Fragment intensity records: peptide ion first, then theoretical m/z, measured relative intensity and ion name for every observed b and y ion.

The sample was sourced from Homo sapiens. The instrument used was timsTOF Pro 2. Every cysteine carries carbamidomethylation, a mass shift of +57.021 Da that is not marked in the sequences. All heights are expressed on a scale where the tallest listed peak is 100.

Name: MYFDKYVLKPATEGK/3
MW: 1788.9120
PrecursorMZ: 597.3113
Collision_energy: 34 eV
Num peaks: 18
422.250 57 y8^2
434.225 53 y4
505.262 20 y5
553.316 100 y10^2
602.314 73 y6
674.877 50 y12^2
685.301 51 b5
729.378 49 b12^2
730.409 66 y7
748.411 22 y13^2
829.943 46 y14^2
843.493 46 y8
848.365 43 b6
942.562 48 y9
947.433 79 b7
1060.517 50 b8
1105.625 36 y10
1188.612 55 b9

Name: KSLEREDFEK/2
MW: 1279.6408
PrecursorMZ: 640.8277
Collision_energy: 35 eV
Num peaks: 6
667.293 16 y5
743.405 93 b6
858.432 84 b7
1005.500 58 b8
1134.543 100 b9
1152.553 73 y9

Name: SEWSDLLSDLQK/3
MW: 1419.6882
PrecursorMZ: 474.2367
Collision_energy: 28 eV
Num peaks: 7
388.255 100 y3
403.161 33 b3
503.282 49 y4
590.314 91 y5
602.814 46 y10^2
605.220 7 b5
703.398 26 y6